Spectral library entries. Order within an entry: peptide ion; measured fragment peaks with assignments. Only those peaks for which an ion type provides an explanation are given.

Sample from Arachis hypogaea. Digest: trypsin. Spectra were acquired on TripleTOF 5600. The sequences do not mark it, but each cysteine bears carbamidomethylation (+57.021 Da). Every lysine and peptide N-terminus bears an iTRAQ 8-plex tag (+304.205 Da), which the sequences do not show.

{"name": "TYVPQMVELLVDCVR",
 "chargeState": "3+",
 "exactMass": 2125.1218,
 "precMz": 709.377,
 "mz": [158.091, 406.259, 434.225, 541.339, 549.240, 551.307, 569.322, 640.394, 648.321, 650.375, 761.384, 874.474, 893.489, 1003.538, 1102.606, 1233.636],
 "relInt": [30, 50, 66, 48, 46, 42, 100, 30, 76, 32, 64, 46, 89, 48, 32, 30],
 "annotation": ["y1-NH3", "b1", "y3", "a2", "y4", "b2-H2O", "b2", "a3", "y5", "b3-H2O", "y6", "y7", "b5", "y8", "y9", "y10"]}
ID confidence: 99%

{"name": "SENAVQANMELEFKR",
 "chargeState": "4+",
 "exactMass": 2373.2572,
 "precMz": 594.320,
 "mz": [175.117, 392.241, 493.298, 521.286, 618.299, 635.328, 706.369, 754.483, 805.437, 996.604, 1125.664, 1256.705, 1370.743, 1552.817, 1569.849],
 "relInt": [31, 21, 12, 11, 11, 100, 16, 11, 16, 14, 18, 11, 16, 24, 17],
 "annotation": ["y1", "b1", "a2", "b2", "b3-NH3", "b3", "b4", "y3", "b5", "y5", "y6", "y7", "y8", "y10-NH3", "y10"]}
ID confidence: 99%

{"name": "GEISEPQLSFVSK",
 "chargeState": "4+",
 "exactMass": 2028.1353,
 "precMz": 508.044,
 "mz": [305.211, 362.227, 451.316, 463.284, 491.272, 538.343, 604.359, 673.377, 691.396, 820.430, 871.529, 984.615, 1045.546],
 "relInt": [23, 22, 61, 27, 100, 55, 29, 23, 17, 28, 14, 10, 12],
 "annotation": ["tag ion", "b1", "y1", "a2", "b2", "y2", "b3", "b4-H2O", "b4", "b5", "y5", "y6", "b7"]}
ID confidence: 99%

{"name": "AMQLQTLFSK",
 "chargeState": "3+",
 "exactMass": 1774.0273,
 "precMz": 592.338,
 "mz": [376.243, 451.312, 538.347, 607.356, 635.344, 685.405, 748.438, 876.504, 899.550, 959.521],
 "relInt": [100, 67, 42, 16, 40, 18, 12, 29, 17, 14],
 "annotation": ["b1", "y1", "y2", "a3", "b3", "y3", "b4", "b5", "y5", "b6-H2O"]}
ID confidence: 99%